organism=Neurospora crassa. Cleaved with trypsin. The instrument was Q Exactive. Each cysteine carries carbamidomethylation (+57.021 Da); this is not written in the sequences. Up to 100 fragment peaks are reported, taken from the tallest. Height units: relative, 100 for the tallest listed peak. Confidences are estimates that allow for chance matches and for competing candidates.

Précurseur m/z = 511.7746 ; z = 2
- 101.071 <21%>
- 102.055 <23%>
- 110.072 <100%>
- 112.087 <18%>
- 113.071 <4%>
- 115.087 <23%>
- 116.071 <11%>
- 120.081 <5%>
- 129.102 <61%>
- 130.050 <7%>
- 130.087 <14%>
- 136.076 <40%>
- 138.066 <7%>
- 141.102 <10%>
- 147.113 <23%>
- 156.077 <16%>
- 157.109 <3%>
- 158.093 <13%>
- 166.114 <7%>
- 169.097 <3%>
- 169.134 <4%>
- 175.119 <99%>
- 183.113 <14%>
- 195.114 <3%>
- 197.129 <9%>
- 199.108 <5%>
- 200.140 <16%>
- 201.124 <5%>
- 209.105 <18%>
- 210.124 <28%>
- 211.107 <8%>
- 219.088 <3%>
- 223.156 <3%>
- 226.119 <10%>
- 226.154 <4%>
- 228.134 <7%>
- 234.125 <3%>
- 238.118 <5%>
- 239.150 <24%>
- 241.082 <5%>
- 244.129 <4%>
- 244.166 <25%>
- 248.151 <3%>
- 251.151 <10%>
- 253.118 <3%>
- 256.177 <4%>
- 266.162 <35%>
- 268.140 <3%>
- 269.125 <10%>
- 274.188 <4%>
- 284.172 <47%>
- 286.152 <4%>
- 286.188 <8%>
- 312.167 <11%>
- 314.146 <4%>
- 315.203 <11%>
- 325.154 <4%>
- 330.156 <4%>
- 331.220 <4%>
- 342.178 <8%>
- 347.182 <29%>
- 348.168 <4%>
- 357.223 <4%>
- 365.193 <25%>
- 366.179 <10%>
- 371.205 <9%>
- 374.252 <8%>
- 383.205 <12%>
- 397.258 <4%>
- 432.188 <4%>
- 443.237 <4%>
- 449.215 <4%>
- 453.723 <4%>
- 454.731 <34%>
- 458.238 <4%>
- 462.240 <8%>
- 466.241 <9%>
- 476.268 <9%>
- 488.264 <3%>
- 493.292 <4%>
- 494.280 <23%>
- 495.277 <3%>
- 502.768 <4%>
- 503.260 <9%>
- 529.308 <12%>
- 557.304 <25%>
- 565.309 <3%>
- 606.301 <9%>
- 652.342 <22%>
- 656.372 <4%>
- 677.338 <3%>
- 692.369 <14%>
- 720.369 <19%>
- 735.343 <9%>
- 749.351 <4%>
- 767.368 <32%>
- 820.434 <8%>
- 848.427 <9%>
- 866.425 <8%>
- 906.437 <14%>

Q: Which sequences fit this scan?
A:
- VRDSVYQR 0.99

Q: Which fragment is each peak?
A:
  101.07 imm(Q)
  112.09 imm(R-NH3)
  136.08 imm(Y)
  157.11 y1-H2O
  158.09 y1-NH3
  175.12 y1
  239.15 b2-NH3
  256.18 b2
  286.15 y2-NH3
  371.21 b3
  449.22 y3-NH3
  453.72 y7-NH3++
  458.24 b4
  462.24 y7++
  466.24 y3
  502.77 precursor-H2O++
  503.26 precursor-NH3++
  529.31 a5
  557.30 b5
  565.31 y4
  652.34 y5
  692.37 a6
  720.37 b6
  749.35 y6-H2O
  767.37 y6
  820.43 a7
  848.43 b7
  906.44 y7-NH3

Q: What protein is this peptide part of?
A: HMG box domain-containing protein (NCU03126, Q7SFW9), residues 34 to 41.

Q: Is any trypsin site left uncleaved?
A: missed=1; after R2.

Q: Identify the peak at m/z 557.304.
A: That's b5 at m/z 557.304, in other words the first 5 residues (VRDSV), charge 1+.

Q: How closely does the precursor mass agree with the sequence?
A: Referenced to the computed m/z of 511.7725, the error is +4.1 ppm.